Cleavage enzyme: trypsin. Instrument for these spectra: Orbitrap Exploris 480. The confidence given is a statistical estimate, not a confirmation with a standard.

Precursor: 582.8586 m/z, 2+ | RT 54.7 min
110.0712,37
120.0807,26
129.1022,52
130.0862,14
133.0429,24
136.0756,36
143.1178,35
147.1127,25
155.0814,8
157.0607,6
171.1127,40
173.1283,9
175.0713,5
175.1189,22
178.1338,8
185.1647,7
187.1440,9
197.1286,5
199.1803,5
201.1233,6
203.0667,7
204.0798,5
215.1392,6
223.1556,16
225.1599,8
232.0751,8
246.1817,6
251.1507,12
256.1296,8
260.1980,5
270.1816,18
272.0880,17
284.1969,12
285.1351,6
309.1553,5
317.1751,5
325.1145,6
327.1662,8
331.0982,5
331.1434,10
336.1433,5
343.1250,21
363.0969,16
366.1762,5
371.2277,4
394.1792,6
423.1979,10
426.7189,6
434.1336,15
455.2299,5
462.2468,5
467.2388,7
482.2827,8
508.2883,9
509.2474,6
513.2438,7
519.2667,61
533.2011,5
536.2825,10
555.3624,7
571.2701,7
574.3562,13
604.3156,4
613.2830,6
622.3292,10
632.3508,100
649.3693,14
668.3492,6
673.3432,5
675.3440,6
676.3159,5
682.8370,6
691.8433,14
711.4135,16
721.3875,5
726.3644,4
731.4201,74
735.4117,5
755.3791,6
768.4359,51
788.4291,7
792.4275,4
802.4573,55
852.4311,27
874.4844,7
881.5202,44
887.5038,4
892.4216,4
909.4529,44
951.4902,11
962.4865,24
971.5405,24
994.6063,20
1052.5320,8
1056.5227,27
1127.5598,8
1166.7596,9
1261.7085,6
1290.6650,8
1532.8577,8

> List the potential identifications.
GIIIGHGGSLLK - firm

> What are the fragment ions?
110.0712 is imm(H); 129.1022 is y1-H2O; 130.0862 is y1-NH3; 143.1178 is a2; 147.1127 is y1; 171.1127 is b2; 260.1980 is y2; 284.1969 is b3; 371.2277 is int GSLL; 574.3562 is y6; 711.4135 is y7; 768.4359 is y8; 881.5202 is y9; 887.5038 is b10-H2O; 994.6063 is y10
Probably mixed in: SDC(+57.02)AVIGTWR (2+), giving 175.1189 is y1; 203.0667 is b2; 363.0969 is b3; 434.1336 is b4; 462.2468 is y3; 519.2667 is y4; 533.2011 is b5; 632.3508 is y5; 731.4201 is y6; 802.4573 is y7; 962.4865 is y8